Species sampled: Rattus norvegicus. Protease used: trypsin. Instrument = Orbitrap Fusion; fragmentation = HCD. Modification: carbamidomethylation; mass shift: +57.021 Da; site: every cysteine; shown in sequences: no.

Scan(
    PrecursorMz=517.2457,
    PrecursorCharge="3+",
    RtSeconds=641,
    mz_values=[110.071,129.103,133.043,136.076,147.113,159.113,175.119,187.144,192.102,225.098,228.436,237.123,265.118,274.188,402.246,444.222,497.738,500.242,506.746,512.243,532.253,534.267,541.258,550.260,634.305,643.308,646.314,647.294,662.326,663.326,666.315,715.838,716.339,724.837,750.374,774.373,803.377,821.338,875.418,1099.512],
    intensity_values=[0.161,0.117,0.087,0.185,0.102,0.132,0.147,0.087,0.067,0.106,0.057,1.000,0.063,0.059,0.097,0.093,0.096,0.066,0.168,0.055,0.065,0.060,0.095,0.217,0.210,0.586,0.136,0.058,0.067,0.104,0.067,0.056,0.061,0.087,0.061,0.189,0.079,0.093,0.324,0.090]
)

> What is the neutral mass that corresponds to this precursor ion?
That works out to 1548.715 Da: (m/z − 1.00728) × 3.

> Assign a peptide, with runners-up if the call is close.
- TYSVSHTQEDLNR (confidence 0.99)

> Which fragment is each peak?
{"a2": 237.123, "y11++": 643.308, "y7": 875.418, "y9++": 550.260, "y11-H2O++": 634.305, "y6": 774.373, "imm Y": 136.076, "y8++": 506.746, "imm H": 110.071, "y1": 175.119, "y5": 646.314, "SH internal": 225.098, "y3": 402.246, "y8-H2O++": 497.738, "y9-H2O++": 541.258, "y9": 1099.512, "y12++": 724.837, "y4-NH3": 500.242, "b2": 265.118, "y12-H2O++ isotope": 716.339, "y12-H2O++": 715.838}

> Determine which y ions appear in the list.
y1, y3, y5, y6, y7, y8, y9, y11 and y12.

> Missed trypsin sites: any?
It has none.

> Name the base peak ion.
m/z 237.123 = a2; the first 2 residues (TY), charge 1+, minus CO.

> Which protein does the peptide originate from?
UDP-glucuronosyltransferase 1A7 (Ugt1a7, Q64633), residues 76 to 88 (shared; other genes: 2).